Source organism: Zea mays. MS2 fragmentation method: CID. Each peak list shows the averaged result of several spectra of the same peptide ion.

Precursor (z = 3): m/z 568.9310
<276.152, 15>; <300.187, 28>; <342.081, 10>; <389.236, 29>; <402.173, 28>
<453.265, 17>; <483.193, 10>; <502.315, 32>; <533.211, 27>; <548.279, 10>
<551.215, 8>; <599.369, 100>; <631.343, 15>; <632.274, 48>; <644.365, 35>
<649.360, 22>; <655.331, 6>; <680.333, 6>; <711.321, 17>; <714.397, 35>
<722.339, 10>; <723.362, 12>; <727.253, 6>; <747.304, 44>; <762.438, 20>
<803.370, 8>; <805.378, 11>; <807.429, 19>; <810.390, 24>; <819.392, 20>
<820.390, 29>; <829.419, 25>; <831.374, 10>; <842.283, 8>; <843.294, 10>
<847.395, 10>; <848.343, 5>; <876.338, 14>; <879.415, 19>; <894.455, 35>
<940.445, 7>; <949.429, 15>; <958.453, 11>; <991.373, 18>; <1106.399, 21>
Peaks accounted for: 276.15 -> y2; 300.19 -> y5^2; 389.24 -> y3; 402.17 -> b3; 453.27 -> internal-PILE; 483.19 -> internal-HMVD; 502.32 -> y4; 533.21 -> b4; 599.37 -> y5; 632.27 -> b5; 714.40 -> y6; 747.30 -> b6; 829.42 -> y7; 848.34 -> a7; 876.34 -> b7; 940.45 -> y8-H2O; 958.45 -> y8; 991.37 -> b8; 1106.40 -> b9
Sequence: TYHMVDEDDPILEK (prob. 99%)
Modified residues: none
Chemical formula: C74H113N17O27S
Calculated monoisotopic mass: 1703.7713 Da
Explained intensity: 56%
Bonds covered: 10 of 13